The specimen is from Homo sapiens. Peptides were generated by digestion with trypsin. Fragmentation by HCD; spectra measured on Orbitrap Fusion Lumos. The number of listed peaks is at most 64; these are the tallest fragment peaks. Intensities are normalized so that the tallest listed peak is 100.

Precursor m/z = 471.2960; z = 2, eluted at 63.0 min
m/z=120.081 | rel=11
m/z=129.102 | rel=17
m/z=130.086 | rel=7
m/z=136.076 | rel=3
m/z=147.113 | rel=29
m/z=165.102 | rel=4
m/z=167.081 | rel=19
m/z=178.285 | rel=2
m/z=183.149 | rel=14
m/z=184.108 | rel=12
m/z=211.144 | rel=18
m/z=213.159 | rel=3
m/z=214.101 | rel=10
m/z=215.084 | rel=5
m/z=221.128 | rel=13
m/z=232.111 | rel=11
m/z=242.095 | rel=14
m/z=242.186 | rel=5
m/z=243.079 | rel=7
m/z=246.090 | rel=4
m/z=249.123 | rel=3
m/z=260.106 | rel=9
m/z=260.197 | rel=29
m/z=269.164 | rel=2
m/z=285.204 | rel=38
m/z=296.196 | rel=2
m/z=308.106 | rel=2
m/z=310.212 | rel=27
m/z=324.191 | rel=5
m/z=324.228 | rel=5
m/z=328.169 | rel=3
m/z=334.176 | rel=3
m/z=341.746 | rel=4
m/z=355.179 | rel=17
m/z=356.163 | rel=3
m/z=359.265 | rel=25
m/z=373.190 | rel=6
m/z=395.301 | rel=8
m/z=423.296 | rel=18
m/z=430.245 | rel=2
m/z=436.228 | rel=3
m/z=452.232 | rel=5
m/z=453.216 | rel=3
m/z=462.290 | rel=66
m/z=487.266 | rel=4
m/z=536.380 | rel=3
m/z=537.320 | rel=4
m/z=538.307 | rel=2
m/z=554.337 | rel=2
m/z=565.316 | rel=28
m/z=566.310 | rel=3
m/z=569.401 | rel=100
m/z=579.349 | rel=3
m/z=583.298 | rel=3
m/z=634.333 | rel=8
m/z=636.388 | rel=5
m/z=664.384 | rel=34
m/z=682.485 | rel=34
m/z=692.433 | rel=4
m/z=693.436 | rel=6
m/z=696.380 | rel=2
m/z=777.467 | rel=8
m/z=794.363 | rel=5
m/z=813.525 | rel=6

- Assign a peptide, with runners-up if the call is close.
  QMLPIVLK (0.99)

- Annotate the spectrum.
  129.102 = y1-H2O | 130.086 = y1-NH3 | 147.113 = y1 | 183.149 = LP-CO internal | 211.144 = LP internal | 213.159 = IV internal | 232.111 = a2 | 242.095 = b2-H2O | 242.186 = y2-H2O | 243.079 = b2-NH3 | 260.106 = b2 | 260.197 = y2 | 285.204 = y5²⁺ | 310.212 = PIV internal | 324.228 = LPI internal | 341.746 = y6²⁺ | 355.179 = b3-H2O | 356.163 = b3-NH3 | 359.265 = y3 | 373.190 = b3 | 423.296 = LPIV internal | 452.232 = b4-H2O | 453.216 = b4-NH3 | 462.290 = precursor-H2O²⁺ | 565.316 = b5-H2O | 569.401 = y5 | 664.384 = b6-H2O | 682.485 = y6 | 777.467 = b7-H2O | 813.525 = y7